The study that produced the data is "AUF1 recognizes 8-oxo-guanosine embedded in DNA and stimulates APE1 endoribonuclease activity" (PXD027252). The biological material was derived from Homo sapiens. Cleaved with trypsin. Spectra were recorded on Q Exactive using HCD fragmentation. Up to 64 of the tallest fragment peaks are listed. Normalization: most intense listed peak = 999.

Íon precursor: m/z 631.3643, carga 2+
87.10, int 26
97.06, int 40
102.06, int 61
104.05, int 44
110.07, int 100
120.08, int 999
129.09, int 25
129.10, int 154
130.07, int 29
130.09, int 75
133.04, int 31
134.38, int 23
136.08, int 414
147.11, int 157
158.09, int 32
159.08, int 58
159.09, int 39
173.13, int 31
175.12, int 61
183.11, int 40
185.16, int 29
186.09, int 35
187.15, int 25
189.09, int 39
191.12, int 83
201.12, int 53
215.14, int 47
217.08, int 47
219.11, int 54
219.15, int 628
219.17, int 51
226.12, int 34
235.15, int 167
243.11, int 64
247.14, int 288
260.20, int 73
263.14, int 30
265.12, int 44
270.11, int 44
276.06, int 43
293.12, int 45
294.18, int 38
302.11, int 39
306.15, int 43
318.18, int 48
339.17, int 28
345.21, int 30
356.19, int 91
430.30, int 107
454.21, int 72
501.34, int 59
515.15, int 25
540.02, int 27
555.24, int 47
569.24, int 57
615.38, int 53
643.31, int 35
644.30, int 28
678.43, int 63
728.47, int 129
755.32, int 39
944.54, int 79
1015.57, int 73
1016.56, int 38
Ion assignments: 102.06 Imm-E, 120.08 Imm-F, 129.10 y_1-H2O, 130.09 y_1-NH3, 147.11 y_1, 159.08 int. AS, 189.09 int. SE-CO, 191.12 int. FA-CO, 217.08 int. SE, 219.11 int. FA, 219.15 a_2, 243.11 int. NAG, 247.14 b_2, 260.20 y_2, 318.18 b_3, 356.19 int. LNAG, 430.30 y_4, 501.34 y_5, 615.38 y_6, 728.47 y_7, 944.54 y_9, 1015.57 y_10
Assignment: VFASELNAGIIK (confident)
Precursor mass error: +5.0 ppm; Bond coverage: 8 of 11; Organism: Homo sapiens; Measured neutral mass: 1260.714 Da